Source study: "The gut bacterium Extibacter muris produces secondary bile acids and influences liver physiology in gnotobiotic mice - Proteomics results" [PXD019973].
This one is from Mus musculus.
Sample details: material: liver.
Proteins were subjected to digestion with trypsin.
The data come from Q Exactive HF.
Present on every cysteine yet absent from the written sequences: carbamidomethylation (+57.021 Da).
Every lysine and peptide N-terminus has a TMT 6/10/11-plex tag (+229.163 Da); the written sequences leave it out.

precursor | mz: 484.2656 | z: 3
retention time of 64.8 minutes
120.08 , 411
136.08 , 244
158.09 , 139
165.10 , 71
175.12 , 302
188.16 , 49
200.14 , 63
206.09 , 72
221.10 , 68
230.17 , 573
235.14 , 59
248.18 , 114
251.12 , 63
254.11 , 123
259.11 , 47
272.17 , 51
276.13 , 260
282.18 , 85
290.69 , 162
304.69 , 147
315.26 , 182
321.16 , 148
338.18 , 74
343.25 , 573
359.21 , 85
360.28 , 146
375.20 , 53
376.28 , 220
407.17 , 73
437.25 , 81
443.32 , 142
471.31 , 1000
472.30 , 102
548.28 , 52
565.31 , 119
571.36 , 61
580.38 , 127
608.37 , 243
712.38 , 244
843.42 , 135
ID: LQHMFQVYR, probability 99%
PTMs: only the fixed ones; Mass error: -0.3 ppm; Matched intensity: 76%; Bond coverage: 8 of 8; Order taken from the database: none
What each peak is: imm(F) 120.08, imm(Y) 136.08, y1-NH3 158.09, y1 175.12, tag ion 230.17, int. FQ 276.13, b3^2 304.69, a1 315.26, y2-NH3 321.16, y2 338.18, b1 343.25, int. FQV 375.20, int. MFQ 407.17, y3 437.25, a2 443.32, b2 471.31, y4-NH3 548.28, y4 565.31, a3 580.38, b3 608.37, y5 712.38, y6 843.42